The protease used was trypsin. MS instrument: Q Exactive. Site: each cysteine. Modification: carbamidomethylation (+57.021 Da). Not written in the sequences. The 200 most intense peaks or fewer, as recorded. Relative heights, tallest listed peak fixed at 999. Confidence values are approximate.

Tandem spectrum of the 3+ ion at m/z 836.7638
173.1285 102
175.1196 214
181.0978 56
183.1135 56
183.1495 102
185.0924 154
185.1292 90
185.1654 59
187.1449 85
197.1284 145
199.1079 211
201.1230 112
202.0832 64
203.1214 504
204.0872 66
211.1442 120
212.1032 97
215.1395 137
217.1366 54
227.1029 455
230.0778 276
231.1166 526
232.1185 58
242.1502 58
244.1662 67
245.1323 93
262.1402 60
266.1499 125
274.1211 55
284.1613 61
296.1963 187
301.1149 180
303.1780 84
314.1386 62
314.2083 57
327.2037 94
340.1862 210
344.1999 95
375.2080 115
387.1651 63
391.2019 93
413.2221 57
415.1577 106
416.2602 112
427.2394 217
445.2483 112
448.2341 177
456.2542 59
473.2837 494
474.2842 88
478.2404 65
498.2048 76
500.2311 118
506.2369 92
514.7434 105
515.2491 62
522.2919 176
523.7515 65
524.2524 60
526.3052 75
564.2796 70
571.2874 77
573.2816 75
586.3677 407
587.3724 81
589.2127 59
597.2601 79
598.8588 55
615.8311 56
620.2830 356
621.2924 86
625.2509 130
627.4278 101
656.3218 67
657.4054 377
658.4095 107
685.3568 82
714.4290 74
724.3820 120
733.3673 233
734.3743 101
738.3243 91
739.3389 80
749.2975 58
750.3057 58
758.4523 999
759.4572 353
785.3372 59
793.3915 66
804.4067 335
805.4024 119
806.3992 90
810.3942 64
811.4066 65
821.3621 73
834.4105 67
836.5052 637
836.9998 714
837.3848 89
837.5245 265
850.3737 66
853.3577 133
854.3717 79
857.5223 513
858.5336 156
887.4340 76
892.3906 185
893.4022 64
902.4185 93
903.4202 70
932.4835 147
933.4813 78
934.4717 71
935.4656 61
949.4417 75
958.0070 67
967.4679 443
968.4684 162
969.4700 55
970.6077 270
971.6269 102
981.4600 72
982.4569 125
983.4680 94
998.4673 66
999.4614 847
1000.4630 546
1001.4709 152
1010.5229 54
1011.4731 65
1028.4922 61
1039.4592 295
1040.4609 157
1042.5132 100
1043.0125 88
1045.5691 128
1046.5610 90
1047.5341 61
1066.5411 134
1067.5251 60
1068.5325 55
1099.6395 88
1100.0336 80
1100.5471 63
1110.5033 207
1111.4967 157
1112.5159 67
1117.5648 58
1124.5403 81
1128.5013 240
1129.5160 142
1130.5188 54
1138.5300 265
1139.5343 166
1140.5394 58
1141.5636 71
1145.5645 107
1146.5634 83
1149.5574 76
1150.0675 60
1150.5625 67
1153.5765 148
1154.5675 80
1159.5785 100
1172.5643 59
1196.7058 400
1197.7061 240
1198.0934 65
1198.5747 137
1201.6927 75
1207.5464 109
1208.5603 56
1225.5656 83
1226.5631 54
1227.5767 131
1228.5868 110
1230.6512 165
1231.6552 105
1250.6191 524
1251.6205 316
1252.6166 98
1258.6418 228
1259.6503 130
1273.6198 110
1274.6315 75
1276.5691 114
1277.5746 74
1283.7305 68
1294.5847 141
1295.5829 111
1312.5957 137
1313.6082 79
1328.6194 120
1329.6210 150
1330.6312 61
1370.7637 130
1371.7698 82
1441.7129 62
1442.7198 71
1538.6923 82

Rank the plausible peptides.
NDANPATHAFVSSPELVTAIGLAGR
ID confidence: 99%

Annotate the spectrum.
y1	175.1196
y3	303.1780
y4	416.2602
y5	473.2837
y6	586.3677
y7	657.4054
y8	758.4523
y9	857.5223
y10	970.6077
y11	1099.6395
y12	1196.7058
y12^2	598.8588
y13	1283.7305
y14	1370.7637
b2	230.0778
b3	301.1149
b4	415.1577
b8	821.3621
b9	892.3906
b10	1039.4592
b11	1138.5300
b12	1225.5656
b13	1312.5957
b15	1538.6923
y5-NH3	456.2542
b12-H2O	1207.5464
b13-H2O	1294.5847
a2	202.0832
a4	387.1651
a10	1011.4731
internal AIG	242.1502
internal LVT-H2O	296.1963
internal LVT	314.2083
internal PEL	340.1862
internal PATHA	478.2404
y5+i	474.2842
y6+i	587.3724
y7+i	658.4095
y8+i	759.4572
b10+i	1040.4609
b11+i	1139.5343
b11+2i	1140.5394
y12+i	1197.7061
b12-H2O+i	1208.5603
b12+i	1226.5631
b13-H2O+i	1295.5829
b13+i	1313.6082
y14+i	1371.7698

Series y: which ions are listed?
y1, y3, y4, y5, y6, y7, y8, y9, y10, y11, y12, y13 and y14.

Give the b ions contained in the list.
b2, b3, b4, b8, b9, b10, b11, b12, b13 and b15.